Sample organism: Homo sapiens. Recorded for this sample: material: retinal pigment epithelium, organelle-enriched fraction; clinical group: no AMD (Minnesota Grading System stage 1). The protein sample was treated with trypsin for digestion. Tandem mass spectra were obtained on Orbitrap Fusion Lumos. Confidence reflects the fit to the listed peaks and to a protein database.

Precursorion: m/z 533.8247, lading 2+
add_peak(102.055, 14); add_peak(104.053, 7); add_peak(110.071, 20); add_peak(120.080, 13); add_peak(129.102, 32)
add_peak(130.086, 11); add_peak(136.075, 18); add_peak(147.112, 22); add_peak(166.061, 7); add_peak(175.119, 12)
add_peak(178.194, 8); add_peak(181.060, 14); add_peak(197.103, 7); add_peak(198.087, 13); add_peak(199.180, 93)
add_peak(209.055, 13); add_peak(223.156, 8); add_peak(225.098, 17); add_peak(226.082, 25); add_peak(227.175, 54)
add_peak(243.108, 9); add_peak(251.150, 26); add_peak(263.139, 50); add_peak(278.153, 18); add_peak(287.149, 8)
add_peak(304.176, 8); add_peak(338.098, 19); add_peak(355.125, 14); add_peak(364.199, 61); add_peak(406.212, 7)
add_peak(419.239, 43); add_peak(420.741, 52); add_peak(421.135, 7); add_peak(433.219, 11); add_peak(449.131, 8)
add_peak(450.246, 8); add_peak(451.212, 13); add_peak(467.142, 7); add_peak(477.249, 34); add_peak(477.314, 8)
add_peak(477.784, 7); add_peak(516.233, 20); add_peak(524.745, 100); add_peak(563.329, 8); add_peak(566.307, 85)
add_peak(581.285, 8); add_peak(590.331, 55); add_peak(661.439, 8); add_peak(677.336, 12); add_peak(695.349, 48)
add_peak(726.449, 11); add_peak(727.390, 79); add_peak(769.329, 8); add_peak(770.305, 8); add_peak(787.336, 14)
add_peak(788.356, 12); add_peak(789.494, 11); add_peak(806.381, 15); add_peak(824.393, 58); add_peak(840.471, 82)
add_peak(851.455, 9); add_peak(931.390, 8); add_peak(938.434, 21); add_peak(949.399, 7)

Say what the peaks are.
{"147.112": "y1+ +K", "278.153": "y2+ +M", "406.212": "y3+ +Q", "477.249": "y4+ +A", "590.331": "y5+ +L", "727.390": "y6+ +H", "364.199": "y6++", "840.471": "y7+ +I", "420.741": "y7++", "227.175": "b2+ +LI", "477.314": "b4+ +IH", "661.439": "b6+ +LA", "789.494": "b7+ +Q", "129.102": "y1-H2O+", "130.086": "y1-NH3+", "199.180": "a2+", "223.156": "IH-CO internal", "251.150": "IH internal", "450.246": "HLAQ internal", "104.053": "immonium M", "110.071": "immonium H"}

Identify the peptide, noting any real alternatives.
LIIHLAQMK (confidence 0.99)

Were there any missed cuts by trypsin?
No missed cleavages.

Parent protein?
Transmembrane prolyl 4-hydroxylase (P4HTM, Q9NXG6), residues 158 to 166.

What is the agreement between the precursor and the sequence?
The mass error is -1.9 ppm, as the calculated m/z is 533.8257.